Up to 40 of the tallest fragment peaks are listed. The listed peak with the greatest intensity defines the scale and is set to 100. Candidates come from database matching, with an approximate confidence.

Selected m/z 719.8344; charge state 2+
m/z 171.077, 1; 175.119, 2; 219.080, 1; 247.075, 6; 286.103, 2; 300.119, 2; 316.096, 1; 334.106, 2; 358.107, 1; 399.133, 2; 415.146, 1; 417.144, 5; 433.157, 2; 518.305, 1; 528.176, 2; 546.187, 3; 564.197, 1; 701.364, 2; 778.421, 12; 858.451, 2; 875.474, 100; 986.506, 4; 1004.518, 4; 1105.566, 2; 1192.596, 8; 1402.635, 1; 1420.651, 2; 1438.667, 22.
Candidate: MDSTEPPYSQKR
Confidence in the match: 0.99
Competing matches: none
Mods: none | Chemical formula: C60H95N17O22S | Error: -1.1 ppm | Explained intensity: 92% | Bonds covered: 7 of 11 | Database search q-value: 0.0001 | Source protein: Elongation factor 1-alpha 1 (Eef1a1, P10126) | Position in protein: 155-166 | Protein's organism: Mus musculus | Measured neutral mass: 1437.654 Da
Annotated peaks: [(875.474, "y7"), (1438.667, "precursor"), (778.421, "y6"), (1192.596, "y10"), (247.075, "b2"), (417.144, "b4-18"), (1004.518, "y8"), (986.506, "y8-18"), (546.187, "b5-18"), (334.106, "b3"), (175.119, "y1"), (858.451, "y7-17"), (433.157, "internal DSTE"), (701.364, "internal PPYSQK"), (1105.566, "y9"), (564.197, "b5"), (219.080, "a2"), (518.305, "y4"), (316.096, "b3-18")]

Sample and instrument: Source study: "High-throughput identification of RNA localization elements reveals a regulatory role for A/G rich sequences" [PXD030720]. The sample material stems from Mus musculus. The sample: material: RNA pull-down eluate from differentiated neuronal cell lysate; extract: desthiobiotinylated RNA affinity purification. Digested with trypsin. Spectra were acquired on Q Exactive HF. Fragments with a clear isotope pattern were recalculated as singly charged ions.